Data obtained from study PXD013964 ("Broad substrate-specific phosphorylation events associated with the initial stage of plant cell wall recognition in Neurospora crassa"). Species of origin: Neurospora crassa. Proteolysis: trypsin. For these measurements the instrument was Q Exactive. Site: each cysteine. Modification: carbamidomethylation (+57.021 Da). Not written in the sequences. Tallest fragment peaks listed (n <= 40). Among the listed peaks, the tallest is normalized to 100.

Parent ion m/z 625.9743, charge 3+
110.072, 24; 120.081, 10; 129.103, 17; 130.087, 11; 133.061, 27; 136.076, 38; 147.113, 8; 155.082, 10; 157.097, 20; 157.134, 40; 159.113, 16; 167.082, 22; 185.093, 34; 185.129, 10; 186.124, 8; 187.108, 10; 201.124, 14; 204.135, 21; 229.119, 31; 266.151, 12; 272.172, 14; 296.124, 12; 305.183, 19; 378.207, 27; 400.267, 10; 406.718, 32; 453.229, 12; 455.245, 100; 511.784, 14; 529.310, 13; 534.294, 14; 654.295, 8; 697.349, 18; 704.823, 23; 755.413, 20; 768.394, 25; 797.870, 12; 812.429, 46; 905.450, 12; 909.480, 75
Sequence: ALPSVTSDEAHAYTQTGK (secure)
PTMs: none
Monoisotopic mass: 1874.9010 Da
Precursor error: +0.0 ppm
Bond coverage: 11 of 17
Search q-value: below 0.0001
Protein match: Isoleucine--tRNA ligase, cytoplasmic (NCU03575, Q1K4T0)
Location: 912-929
Observed mass: 1874.901 Da
Residues the ladder does not order: A1-L2, S4-V5, S7-A10, T14-Q15
Peak labels: {"110.072": "imm(H)", "129.103": "y1-H2O", "130.087": "y1-NH3", "136.076": "imm(Y)", "147.113": "y1", "157.134": "a2", "185.129": "b2", "186.124": "y2-H2O", "187.108": "y2-NH3", "204.135": "y2", "305.183": "y3", "453.229": "y8++", "534.294": "y5", "654.295": "y12++", "697.349": "y6", "704.823": "y13++", "768.394": "y7", "797.870": "y15++", "905.450": "y8"}